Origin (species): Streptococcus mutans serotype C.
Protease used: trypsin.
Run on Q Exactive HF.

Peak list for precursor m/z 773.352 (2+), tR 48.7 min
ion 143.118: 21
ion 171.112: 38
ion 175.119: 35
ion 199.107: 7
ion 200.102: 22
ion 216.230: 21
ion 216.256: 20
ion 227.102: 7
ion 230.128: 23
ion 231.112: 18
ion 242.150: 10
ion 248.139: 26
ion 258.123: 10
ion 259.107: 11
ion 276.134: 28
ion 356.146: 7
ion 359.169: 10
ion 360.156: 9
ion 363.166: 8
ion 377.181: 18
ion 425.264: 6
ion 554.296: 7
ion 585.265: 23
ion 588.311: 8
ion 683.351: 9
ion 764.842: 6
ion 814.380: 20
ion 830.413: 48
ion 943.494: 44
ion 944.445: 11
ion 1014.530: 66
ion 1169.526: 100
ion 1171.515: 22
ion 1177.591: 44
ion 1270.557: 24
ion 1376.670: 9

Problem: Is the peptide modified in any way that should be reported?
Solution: No, none.

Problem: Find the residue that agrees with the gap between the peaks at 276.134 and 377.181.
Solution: With a residue mass of 101.048, threonine (T) matches the gap of 101.047.

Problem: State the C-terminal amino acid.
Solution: Arginine, written R.

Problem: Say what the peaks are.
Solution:
mz,ion
175.119,y1 +R
425.264,y3 +LH
554.296,y4 +E
683.351,y5 +E
814.380,y6 +M
1169.526,y9 +PEE
585.265,y9²⁺
1270.557,y10 +T
276.134,b2 +QF
377.181,b3 +T
258.123,b2-H2O
259.107,b2-NH3
359.169,b3-H2O
360.156,b3-NH3
248.139,a2
764.842,precursor-NH3²⁺
171.112,internal TP-CO
199.107,internal TP
227.102,internal PE
356.146,internal PEE

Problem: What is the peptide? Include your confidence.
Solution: QFTPEEMEELHR 99%

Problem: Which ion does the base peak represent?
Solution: m/z 1169.526 represents y9, namely the last 9 residues (PEEMEELHR), charge 1+.